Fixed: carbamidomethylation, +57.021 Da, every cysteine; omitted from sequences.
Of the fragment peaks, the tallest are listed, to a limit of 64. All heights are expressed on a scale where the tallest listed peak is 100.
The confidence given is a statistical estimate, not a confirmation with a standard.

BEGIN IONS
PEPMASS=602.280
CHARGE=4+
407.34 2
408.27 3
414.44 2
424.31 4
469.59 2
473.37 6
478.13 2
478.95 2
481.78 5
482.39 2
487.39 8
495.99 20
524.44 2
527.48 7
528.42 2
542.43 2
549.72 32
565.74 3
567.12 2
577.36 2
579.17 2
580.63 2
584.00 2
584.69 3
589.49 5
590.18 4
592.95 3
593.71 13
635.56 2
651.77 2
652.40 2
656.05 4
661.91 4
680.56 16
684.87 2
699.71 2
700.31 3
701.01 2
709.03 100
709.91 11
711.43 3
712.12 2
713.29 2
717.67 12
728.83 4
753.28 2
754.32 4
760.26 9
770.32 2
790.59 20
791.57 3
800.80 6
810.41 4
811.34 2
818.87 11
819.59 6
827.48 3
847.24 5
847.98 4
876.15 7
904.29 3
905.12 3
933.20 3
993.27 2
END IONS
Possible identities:
  KKPTSGGGGGYGGGRYEEEDNYK | almost certain, 99%
Modifications: none | Theoretical neutral mass: 2405.0884 Da | Cleavages seen: 9 of 22 | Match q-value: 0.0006 | Precursor neutral mass: 2405.091 Da
Assigned peaks:
ion	m/z
y3	424.31
y11 2+	680.56
y12 2+	709.03
y13 2+	790.59
y14 2+	818.87
y21 3+	717.67
y22 3+	760.26
b5	542.43
b8	713.29
b9	770.32
b10	827.48
b11 2+	495.99

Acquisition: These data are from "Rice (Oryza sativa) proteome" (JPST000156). The material is from Oryza sativa. Recorded for this sample: material: undifferentiated cultured cells; extract: tryptic digest; fraction: IEF fraction 4. Proteins were subjected to digestion with trypsin. MS/MS acquired on LTQ Orbitrap. Fragment masses are of low resolution, good to about 0.5 m/z.